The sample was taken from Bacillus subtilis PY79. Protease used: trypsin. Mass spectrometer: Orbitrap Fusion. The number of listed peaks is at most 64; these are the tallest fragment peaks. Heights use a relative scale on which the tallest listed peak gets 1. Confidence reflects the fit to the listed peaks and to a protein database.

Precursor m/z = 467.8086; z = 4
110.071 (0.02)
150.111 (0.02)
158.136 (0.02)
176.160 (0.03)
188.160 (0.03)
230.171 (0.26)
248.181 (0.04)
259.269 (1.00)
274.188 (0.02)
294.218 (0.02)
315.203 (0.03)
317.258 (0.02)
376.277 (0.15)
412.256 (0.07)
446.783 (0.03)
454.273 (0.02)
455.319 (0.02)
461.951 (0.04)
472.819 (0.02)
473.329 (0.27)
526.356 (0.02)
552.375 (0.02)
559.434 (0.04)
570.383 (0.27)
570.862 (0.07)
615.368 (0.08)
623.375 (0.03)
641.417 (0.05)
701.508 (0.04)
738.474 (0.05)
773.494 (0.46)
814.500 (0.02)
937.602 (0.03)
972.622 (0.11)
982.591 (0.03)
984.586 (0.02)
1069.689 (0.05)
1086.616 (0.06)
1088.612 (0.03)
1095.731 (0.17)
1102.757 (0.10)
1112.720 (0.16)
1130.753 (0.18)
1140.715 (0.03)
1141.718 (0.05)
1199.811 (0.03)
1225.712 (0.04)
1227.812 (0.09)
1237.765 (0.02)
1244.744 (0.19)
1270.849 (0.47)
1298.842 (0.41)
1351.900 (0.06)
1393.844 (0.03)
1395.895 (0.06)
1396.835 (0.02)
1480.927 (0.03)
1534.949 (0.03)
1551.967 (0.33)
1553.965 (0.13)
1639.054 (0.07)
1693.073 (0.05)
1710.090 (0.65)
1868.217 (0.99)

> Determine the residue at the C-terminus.
K, that is, lysine.

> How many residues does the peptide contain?
A total of 9 residues.

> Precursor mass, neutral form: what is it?
The neutral mass is 1867.205 Da, from (m/z − 1.00728) × 4.

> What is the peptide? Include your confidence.
[TMT6plex]-K[TMT6plex]ADK[TMT6plex]PAPPK[TMT6plex]
Conf.: 0.99

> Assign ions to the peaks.
230.171 whole tag
294.218 b1++
376.277 y1
455.319 y2-H2O
473.329 y2
526.356 int K[TMT6plex]PA
552.375 y3-H2O
559.434 a1
570.383 y3
641.417 y4
738.474 y5
773.494 b3
1095.731 y6
1102.757 a4
1130.753 b4
1199.811 a5
1227.812 b5
1270.849 a6
1298.842 b6
1395.895 b7
1868.217 precursor

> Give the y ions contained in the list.
y1, y2, y3, y4, y5 and y6.